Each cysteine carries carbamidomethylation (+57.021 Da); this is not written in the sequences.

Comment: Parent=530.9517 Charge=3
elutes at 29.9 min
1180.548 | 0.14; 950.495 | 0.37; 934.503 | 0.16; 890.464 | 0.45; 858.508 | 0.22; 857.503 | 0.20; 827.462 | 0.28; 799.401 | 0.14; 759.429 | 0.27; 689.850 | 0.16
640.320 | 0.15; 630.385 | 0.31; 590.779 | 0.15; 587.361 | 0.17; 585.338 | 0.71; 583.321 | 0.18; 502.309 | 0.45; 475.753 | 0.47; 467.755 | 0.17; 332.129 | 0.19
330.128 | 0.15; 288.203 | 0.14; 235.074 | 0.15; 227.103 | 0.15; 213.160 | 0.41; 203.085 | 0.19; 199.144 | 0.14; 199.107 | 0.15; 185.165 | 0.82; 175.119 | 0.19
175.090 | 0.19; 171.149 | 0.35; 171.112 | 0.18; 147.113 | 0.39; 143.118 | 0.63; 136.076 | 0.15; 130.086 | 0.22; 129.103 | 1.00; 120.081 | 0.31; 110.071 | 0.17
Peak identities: y1 = 175.119, y7 = 950.495, y7++ = 475.753, y9 = 1180.548, y9++ = 590.779, y10++ = 640.320, y11++ = 689.850, b2 = 213.160, a2 = 185.165, internal VDD = 330.128, immonium Y = 136.076
Peptide candidates: {"VIVVDDP(ox)ELKEYR": "unlikely, 35%", "something else": "likely, 65%"}

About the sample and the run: The study covers Anaerostipes caccae and Pseudoramibacter alactolyticus. Sample conditions: material: cells; time: mid-exponential phase. The proteins were cleaved with trypsin. Fragmentation: HCD; instrument: Q Exactive.